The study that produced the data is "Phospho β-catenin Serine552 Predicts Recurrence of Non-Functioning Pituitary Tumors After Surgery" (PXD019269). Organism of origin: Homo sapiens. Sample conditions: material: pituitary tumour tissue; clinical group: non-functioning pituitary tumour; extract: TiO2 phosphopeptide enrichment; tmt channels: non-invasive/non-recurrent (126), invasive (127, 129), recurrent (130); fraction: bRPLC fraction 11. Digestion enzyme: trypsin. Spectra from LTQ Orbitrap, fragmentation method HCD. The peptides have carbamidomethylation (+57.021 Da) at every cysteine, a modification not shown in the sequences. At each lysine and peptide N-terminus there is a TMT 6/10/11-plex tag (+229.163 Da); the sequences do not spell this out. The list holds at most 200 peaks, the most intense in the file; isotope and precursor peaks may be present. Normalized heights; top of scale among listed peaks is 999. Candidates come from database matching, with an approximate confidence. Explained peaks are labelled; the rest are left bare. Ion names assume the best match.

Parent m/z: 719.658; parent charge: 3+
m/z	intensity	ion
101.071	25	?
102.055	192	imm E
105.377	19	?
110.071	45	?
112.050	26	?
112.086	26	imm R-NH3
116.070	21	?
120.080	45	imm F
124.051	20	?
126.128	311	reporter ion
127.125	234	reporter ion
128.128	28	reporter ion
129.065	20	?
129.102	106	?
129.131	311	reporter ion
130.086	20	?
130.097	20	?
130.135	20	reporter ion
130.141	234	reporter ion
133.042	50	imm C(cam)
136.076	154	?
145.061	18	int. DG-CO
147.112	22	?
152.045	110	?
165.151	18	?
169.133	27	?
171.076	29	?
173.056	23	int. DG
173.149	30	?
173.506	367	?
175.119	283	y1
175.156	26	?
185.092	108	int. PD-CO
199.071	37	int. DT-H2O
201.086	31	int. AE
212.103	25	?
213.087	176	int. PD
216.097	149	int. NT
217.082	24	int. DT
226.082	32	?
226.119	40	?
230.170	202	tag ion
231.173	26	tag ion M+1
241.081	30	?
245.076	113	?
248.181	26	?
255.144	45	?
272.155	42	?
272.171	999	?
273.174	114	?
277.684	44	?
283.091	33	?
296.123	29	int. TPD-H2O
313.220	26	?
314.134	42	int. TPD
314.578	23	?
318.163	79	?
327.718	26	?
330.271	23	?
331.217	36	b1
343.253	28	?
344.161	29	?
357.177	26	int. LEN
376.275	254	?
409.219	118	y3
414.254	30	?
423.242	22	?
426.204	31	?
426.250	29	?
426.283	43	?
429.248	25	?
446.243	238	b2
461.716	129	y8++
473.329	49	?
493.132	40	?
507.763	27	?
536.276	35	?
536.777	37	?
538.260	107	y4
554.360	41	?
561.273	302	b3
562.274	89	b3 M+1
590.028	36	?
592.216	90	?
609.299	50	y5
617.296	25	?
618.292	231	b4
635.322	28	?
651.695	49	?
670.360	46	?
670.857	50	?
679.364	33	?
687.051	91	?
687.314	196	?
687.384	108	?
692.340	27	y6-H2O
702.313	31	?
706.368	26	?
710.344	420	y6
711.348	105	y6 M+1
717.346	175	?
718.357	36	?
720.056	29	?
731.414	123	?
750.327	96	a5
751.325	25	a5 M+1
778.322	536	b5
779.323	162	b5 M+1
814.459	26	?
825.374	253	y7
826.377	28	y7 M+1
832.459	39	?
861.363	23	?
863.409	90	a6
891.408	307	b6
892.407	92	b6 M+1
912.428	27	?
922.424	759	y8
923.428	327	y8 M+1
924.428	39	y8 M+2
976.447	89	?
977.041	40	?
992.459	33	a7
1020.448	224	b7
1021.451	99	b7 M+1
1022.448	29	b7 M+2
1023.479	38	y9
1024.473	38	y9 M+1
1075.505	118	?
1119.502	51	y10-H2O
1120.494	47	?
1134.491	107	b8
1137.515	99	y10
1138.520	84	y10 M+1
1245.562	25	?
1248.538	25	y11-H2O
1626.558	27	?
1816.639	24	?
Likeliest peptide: TDDGCLENTPDTAEFSR 99%
Modifications: only the fixed ones
Molecular formula: C85[13C]4H138N23[15N]O36S
Monoisotopic mass: 2155.9531 Da
Cleavages seen: 15 of 16
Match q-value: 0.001
Protein match: Isoform 2 of Neuroendocrine protein 7B2 (SCG5, P05408-2)
Residues: 125-141
Organism: Homo sapiens
Precursor neutral mass: 2155.952 Da
Stretches of unproven order: F15-S16